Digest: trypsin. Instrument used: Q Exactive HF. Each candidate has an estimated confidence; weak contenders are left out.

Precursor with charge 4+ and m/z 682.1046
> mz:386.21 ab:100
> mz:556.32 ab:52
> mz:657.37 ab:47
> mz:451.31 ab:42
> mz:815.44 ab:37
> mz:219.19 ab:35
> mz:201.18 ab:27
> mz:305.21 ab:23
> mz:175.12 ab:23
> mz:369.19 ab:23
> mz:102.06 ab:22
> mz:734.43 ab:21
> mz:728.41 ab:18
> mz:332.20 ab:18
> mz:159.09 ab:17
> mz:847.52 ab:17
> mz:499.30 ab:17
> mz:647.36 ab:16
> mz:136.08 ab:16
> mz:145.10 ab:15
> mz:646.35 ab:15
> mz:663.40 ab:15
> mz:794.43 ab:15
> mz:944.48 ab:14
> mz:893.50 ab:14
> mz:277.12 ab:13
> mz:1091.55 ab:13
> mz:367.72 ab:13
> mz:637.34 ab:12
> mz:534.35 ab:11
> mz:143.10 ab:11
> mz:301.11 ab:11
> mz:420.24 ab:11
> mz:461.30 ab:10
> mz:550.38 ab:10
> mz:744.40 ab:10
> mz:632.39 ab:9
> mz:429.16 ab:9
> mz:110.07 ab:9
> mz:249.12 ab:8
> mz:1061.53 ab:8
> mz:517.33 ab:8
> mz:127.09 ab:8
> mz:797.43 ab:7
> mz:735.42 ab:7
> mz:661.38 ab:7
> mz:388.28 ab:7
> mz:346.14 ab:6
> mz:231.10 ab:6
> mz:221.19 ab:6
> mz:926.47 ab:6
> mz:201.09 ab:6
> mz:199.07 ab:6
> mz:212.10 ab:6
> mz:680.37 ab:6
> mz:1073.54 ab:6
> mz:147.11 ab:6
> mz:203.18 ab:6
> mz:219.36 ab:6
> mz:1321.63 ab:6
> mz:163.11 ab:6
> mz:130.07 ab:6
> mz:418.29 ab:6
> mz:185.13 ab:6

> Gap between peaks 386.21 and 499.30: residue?
That is a gap of 113.09, so it matches leucine or isoleucine (L/I) (residue mass 113.08).

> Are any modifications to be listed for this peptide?
Yes, record an iTRAQ 8-plex tag on K2.

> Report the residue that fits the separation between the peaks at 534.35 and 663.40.
Between the peaks lies a gap of 129.05, matching glutamate (E), for which the residue mass is 129.04.

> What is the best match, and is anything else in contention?
TK[iTRAQ8plex]EALGGADSGLTEFESATGIPNR
Conf.: confident

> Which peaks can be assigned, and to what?
mz,ion
102.06,immonium E
175.12,y1
185.13,int. AL
201.09,int. EA
212.10,int. PN
231.10,int. TE
249.12,int. EF-CO
277.12,int. EF
301.11,int. GGAD
332.20,b3++
367.72,b4++
369.19,y3-NH3
386.21,y3
499.30,y4
517.33,b2-NH3
534.35,b2
556.32,y5
637.34,b11-H2O++
646.35,b11++
657.37,y6
663.40,b3
728.41,y7
734.43,b4
744.40,b13-H2O++
797.43,y8-H2O
815.44,y8
847.52,b5
926.47,y9-H2O
944.48,y9
1073.54,y10-H2O
1091.55,y10
1321.63,y12

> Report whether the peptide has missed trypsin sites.
1, located after K2.

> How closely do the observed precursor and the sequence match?
The mass error is +0.7 ppm, as the calculated m/z is 682.1041.